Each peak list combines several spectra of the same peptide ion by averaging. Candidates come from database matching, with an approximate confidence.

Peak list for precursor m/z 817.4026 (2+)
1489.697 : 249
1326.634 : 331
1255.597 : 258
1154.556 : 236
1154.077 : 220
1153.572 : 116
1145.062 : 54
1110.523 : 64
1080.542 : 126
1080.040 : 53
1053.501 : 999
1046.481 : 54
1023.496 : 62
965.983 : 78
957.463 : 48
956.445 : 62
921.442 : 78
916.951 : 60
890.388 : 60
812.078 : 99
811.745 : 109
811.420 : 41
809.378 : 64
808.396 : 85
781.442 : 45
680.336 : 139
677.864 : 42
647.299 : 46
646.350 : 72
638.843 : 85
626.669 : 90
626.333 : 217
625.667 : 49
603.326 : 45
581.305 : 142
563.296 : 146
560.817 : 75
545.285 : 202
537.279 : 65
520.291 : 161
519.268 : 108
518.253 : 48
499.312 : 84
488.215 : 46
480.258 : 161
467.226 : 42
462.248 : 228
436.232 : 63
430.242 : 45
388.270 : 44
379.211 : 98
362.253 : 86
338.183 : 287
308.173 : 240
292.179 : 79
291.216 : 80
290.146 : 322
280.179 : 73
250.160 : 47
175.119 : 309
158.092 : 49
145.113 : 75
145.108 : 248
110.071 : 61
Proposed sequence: [iTRAQ4plex]-YATTPFENVEYR
Posterior probability: 0.99
Modifications: an iTRAQ 4-plex tag on the N-terminus
Calculated mass: 1632.7906 Da
Residues whose order the peaks leave open: N8-V9
Annotation:
1489.697 : 249 "none"
1326.634 : 331 "y11"
1255.597 : 258 "y10"
1154.556 : 236 "y9"
1154.077 : 220 "none"
1153.572 : 116 "none"
1145.062 : 54 "none"
1110.523 : 64 "none"
1080.542 : 126 "none"
1080.040 : 53 "none"
1053.501 : 999 "y8"
1046.481 : 54 "none"
1023.496 : 62 "none"
965.983 : 78 "none"
957.463 : 48 "y7 M+1"
956.445 : 62 "y7"
921.442 : 78 "none"
916.951 : 60 "none"
890.388 : 60 "none"
812.078 : 99 "none"
811.745 : 109 "none"
811.420 : 41 "none"
809.378 : 64 "y6"
808.396 : 85 "precursor-H2O 2+"
781.442 : 45 "none"
680.336 : 139 "y5"
677.864 : 42 "none"
647.299 : 46 "none"
646.350 : 72 "none"
638.843 : 85 "none"
626.669 : 90 "none"
626.333 : 217 "none"
625.667 : 49 "none"
603.326 : 45 "none"
581.305 : 142 "b4"
563.296 : 146 "b4-H2O"
560.817 : 75 "none"
545.285 : 202 "none"
537.279 : 65 "none"
520.291 : 161 "none"
519.268 : 108 "none"
518.253 : 48 "y8-H2O 2+"
499.312 : 84 "none"
488.215 : 46 "internal-PFEN"
480.258 : 161 "b3"
467.226 : 42 "y3"
462.248 : 228 "b3-H2O"
436.232 : 63 "none"
430.242 : 45 "none"
388.270 : 44 "none"
379.211 : 98 "b2"
362.253 : 86 "none"
338.183 : 287 "y2"
308.173 : 240 "b1"
292.179 : 79 "none"
291.216 : 80 "none"
290.146 : 322 "none"
280.179 : 73 "a1"
250.160 : 47 "none"
175.119 : 309 "y1"
158.092 : 49 "y1-NH3"
145.113 : 75 "none"
145.108 : 248 "cleaved tag"
110.071 : 61 "none"

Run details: Material from Plasmodium falciparum was analysed. The fragmentation method was HCD.